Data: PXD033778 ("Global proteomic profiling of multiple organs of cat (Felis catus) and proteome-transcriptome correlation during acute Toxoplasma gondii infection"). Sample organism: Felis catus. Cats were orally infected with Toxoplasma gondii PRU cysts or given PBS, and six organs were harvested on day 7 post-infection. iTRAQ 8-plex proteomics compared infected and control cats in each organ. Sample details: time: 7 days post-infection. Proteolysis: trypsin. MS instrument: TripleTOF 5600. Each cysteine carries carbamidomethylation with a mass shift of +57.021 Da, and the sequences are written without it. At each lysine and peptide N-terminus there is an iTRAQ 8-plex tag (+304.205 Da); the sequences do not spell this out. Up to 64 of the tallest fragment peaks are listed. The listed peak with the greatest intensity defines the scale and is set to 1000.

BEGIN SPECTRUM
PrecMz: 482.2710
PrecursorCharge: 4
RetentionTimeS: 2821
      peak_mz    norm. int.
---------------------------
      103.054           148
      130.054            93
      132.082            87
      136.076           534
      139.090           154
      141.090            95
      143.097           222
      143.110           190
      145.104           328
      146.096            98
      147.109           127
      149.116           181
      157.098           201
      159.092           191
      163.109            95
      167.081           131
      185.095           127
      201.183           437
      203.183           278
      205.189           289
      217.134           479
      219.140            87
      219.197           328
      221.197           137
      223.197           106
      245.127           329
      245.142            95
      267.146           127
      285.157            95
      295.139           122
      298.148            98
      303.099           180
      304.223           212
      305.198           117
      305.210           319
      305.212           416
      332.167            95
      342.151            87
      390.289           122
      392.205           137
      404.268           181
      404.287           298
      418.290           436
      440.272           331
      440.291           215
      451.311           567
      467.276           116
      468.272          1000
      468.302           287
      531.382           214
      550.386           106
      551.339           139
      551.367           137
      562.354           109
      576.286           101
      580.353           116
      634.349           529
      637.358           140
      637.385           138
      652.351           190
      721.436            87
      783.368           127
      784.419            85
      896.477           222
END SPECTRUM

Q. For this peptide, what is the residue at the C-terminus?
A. K, lysine.

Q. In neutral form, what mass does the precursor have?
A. In daltons, 1925.055, from (m/z − 1.00728) × 4.

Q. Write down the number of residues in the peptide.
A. 11 amino acid residues.

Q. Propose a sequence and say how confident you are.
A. YPSPFFVFGEK (very strong, 99%)

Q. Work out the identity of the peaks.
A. 136.076 is Imm-Y, 305.210 is whole tag, 440.272 is a1, 451.311 is y1, 468.272 is b1, 562.354 is y2-H2O, 580.353 is y2, 634.349 is b3-H2O, 637.385 is y3, 652.351 is b3, 896.477 is b5